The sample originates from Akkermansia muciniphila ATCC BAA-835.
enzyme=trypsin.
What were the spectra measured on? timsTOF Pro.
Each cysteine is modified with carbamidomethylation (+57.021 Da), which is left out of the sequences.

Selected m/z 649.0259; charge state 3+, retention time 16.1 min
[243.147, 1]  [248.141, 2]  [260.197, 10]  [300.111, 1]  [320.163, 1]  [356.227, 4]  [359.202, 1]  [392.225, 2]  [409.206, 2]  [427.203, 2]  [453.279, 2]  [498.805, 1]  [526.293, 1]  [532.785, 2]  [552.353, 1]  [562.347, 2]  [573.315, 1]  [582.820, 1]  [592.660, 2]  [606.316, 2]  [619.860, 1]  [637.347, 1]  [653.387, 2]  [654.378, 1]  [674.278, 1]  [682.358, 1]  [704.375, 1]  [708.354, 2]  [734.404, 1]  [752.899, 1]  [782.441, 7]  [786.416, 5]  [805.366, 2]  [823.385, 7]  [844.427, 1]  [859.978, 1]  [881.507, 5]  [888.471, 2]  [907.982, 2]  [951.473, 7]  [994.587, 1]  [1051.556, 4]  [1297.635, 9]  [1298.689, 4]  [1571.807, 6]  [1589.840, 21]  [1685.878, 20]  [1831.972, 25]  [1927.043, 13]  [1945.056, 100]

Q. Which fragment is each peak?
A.
- y(2)+, 260.197
- y(5)+, 708.354
- y(6)+, 823.385
- y(7)+, 951.473
- y(8)++, 532.785
- y(13)+, 1589.840
- y(16)+, 1831.972
- b(4)+, 356.227
- b(5)+, 453.279
- b(6)+, 552.353
- b(7)+, 653.387
- b(8)+, 782.441
- b(9)+, 881.507
- b(10)+, 994.587
- b(14)++, 734.404
- b(15)+, 1685.878
- y(6)-H2O+, 805.366
- y(9)-H2O++, 573.315
- y(13)-H2O+, 1571.807
- y(13)-H2O++, 786.416
- y(16)-NH3++, 907.982
- prec+, 1945.056

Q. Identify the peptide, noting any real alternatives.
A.
1. IGGKPVTEVIKDTEW[Dioxidation]LK (90%)

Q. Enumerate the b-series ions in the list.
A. b4, b5, b6, b7, b8, b9, b10, b14 and b15.